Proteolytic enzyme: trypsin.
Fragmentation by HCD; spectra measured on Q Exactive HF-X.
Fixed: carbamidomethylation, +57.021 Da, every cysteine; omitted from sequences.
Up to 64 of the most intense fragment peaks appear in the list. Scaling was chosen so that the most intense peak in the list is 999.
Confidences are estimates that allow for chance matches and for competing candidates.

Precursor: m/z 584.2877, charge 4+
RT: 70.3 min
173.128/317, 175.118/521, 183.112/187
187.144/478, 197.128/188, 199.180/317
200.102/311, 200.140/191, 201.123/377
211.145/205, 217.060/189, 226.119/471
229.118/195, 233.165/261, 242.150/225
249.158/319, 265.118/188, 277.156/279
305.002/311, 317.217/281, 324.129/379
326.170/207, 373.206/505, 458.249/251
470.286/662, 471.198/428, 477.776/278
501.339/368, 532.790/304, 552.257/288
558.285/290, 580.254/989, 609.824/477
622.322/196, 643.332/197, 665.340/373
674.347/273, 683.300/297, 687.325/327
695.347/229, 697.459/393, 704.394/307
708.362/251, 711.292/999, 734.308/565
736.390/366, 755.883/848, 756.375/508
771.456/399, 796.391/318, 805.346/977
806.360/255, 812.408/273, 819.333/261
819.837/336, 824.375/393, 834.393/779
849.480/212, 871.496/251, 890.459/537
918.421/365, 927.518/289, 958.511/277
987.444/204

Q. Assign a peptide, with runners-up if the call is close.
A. YRMEMLYEGPHDDPVALGIK
Certainty: secure, 99%
Other contenders: nothing close

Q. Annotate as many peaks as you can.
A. internal-ALG 242.15; y3 317.22; y5 501.34; y10++ 532.79; a4 552.26; b4 580.25; y12++ 609.82; y13-H2O++ 665.34; y13++ 674.35; a5 683.30; y7 697.46; b5 711.29; y14++ 755.88; b6-H2O 806.36; y15++ 812.41; b13++ 819.33; b13++ isotope 819.84; b6 824.38; y9 927.52; b7 987.44

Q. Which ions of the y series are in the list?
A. y3, y5, y7, y9, y10, y12, y13, y14 and y15.

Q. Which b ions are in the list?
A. b4, b5, b6, b7 and b13.